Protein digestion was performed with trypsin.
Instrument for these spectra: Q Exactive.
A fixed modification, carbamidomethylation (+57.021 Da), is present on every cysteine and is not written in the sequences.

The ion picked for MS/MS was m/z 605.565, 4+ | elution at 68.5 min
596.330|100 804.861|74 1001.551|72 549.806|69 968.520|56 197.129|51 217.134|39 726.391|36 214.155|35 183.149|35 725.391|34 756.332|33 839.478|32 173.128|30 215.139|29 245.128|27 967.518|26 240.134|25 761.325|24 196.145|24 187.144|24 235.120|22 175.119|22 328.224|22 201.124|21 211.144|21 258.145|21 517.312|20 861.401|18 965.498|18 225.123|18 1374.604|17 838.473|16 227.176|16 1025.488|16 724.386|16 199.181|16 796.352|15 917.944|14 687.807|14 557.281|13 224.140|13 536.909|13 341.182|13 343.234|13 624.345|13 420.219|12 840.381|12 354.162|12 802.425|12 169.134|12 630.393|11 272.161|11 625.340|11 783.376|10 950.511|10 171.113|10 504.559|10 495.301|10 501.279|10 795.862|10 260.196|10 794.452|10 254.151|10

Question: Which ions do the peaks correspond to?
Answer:
804.861 y15++
726.391 b14++
756.332 y14++
173.128 a2+
240.134 b3-H2O+
175.119 y1+
328.224 int(LTL)
201.124 b2+
258.145 b3+
861.401 y16++
1374.604 y13+
796.352 y15-NH3++
917.944 y17++
687.807 y13++
557.281 y5+
536.909 y15+++
420.219 y4+
272.161 int(GLT)
783.376 y7+
504.559 y14+++
795.862 y15-H2O++
254.151 int(GLT-H2O)

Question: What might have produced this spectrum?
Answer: LSGLTLLLPHGYEGQGPEHSSAR - near certain, 99%

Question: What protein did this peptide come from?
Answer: oxoglutarate dehydrogenase (succinyl-transferring) (sucA, Q1CZK3), residues 734 to 756.

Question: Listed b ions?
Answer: b2, b3 and b14.

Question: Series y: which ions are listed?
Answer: y1, y4, y5, y7, y13, y14, y15, y16 and y17.